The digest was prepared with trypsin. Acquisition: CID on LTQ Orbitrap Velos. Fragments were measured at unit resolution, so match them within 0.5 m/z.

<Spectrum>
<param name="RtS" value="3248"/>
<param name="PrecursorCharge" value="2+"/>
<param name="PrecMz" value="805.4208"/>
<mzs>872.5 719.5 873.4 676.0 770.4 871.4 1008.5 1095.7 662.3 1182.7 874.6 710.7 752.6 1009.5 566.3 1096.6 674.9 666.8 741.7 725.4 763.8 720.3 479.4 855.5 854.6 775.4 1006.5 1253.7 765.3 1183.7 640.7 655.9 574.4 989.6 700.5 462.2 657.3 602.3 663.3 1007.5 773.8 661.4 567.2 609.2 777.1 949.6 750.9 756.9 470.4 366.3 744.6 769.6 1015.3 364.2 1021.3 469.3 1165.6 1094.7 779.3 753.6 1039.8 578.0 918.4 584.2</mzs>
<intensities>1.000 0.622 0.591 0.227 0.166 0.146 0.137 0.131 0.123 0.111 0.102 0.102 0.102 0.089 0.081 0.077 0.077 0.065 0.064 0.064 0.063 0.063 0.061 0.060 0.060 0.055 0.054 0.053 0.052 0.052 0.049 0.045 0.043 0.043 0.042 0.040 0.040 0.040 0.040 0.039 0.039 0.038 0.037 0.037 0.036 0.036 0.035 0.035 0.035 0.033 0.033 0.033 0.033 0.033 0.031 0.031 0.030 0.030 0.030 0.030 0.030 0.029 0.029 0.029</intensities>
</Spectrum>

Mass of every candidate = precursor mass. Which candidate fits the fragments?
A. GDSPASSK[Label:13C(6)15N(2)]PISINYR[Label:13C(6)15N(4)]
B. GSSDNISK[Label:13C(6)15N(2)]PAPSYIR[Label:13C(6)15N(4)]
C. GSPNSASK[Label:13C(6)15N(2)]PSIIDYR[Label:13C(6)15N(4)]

A
The matched b and y ions number 13 for A, 4 for B and 6 for C.

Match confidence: confident, 99%
Annotated peaks: y7 (872.5), y13++ (719.5), y7 iso1 (873.4), y12++ (676.0), y8 (1008.5), y9 (1095.7), y5 (662.3), y10 (1182.7), y13-H2O++ (710.7), y8 iso1 (1009.5), y9 iso1 (1096.6), y7-NH3 (855.5), y6 (775.4), y11 (1253.7), y10 iso1 (1183.7), y3 (462.2), b7 (602.3), y5 iso1 (663.3), y10-NH3 (1165.6), b7-H2O (584.2)